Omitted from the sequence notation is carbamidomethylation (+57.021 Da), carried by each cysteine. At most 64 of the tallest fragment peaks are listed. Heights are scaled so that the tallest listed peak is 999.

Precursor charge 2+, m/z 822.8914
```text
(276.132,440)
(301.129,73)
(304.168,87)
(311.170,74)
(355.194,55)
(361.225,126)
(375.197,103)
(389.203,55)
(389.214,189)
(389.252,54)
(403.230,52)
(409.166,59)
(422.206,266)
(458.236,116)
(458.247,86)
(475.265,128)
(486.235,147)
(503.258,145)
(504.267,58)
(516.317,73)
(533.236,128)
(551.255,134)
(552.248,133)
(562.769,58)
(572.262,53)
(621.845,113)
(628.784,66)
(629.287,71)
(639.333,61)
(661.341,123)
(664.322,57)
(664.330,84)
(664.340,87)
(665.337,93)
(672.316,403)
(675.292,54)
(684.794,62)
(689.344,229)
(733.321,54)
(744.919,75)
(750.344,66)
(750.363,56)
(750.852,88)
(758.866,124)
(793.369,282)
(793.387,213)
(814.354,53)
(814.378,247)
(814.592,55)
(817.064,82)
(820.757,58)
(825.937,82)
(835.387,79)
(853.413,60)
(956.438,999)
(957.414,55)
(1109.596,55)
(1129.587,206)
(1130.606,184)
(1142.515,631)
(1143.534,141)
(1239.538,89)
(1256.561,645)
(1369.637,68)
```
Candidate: GAFLNWYEIEGMSK (99%)
Molecular formula: C76H109N17O22S | Precursor mass error: +1.7 ppm | Cleavages seen: 9 of 13 | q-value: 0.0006 | Species: Candidatus Lokiarchaeum | Observed mass: 1643.768 Da
Fragment assignments: b3+ = 276.13; int NW = 301.13; a4+ = 361.23; b4+ = 389.21; y4+ = 422.21; a5+ = 475.27; b5-NH3+ = 486.24; b5+ = 503.26; y5-H2O+ = 533.24; y5+ = 551.26; y10++ = 628.78; y10++ M+1 = 629.29; a6+ = 661.34; y6+ = 664.33; b6-NH3+ = 672.32; b6+ = 689.34; y12-NH3++ = 750.34; y12-NH3++ M+1 = 750.85; y12++ = 758.87; y7+ = 793.37; precursor-NH3++ = 814.38; b7-NH3+ = 835.39; y8+ = 956.44; y9+ = 1142.52; y10-NH3+ = 1239.54; y10+ = 1256.56; y11+ = 1369.64

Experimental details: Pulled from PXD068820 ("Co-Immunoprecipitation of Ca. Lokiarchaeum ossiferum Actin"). The sample material stems from Candidatus Lokiarchaeum ossiferum. Recorded for this sample: material: formaldehyde-crosslinked cell lysate; treatment: IgG beads (control); extract: immunoprecipitation, on-bead digest. The enzyme used for digestion was trypsin. Instrument for these spectra: timsTOF HT.